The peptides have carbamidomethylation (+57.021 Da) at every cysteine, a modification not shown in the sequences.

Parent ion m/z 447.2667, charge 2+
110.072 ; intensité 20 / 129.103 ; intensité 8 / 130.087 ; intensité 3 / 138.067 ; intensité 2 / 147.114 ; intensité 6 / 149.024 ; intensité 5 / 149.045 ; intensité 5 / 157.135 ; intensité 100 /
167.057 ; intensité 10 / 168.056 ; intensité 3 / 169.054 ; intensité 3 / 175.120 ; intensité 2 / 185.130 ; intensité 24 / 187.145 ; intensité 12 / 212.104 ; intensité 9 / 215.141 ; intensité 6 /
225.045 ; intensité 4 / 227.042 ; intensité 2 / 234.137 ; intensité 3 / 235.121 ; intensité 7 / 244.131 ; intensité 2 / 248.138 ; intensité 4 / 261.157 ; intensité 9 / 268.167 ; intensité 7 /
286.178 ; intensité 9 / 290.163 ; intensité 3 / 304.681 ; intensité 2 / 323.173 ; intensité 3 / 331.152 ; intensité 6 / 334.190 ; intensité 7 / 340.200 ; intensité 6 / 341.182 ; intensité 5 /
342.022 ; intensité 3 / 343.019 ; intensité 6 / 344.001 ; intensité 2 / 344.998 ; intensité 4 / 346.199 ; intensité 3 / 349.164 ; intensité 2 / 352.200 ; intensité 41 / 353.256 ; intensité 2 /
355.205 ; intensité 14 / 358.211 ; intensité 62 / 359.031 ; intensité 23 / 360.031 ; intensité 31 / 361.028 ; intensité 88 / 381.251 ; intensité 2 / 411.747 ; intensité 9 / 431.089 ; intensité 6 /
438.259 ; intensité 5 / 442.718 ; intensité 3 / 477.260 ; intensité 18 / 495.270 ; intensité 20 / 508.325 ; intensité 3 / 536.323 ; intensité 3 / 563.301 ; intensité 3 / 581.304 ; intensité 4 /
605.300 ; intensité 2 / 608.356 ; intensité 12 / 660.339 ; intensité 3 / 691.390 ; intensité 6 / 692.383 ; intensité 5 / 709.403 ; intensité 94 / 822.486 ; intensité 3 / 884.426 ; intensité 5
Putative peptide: AITLHPNK
Match probability: 0.99
PTMs: none
Molecular formula: C40H68N12O11
Theoretical neutral mass: 892.5131 Da
Matched intensity: 70%
Residues the ladder does not order: none
Fragment annotation:
147.114	y1 +K
261.157	y2 +N
358.211	y3 +P
495.270	y4 +H
248.138	y4++
608.356	y5 +L
304.681	y5++
709.403	y6 +T
355.205	y6++
822.486	y7 +I
411.747	y7++
185.130	b2 +AI
286.178	b3 +T
536.323	b5 +LH
129.103	y1-H2O
130.087	y1-NH3
244.131	y2-NH3
340.200	y3-H2O
341.182	y3-NH3
477.260	y4-H2O
691.390	y6-H2O
692.383	y6-NH3
346.199	y6-H2O++
268.167	b3-H2O
381.251	b4-H2O
157.135	a2
508.325	a5
438.259	prec-H2O++
187.145	internal IT-CO
212.104	internal PN
215.141	internal IT
235.121	internal HP
334.190	internal TLH-H2O
349.164	internal HPN
352.200	internal TLH
110.072	imm. H

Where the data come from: Sample: Homo sapiens. Fragmentation was done with HCD.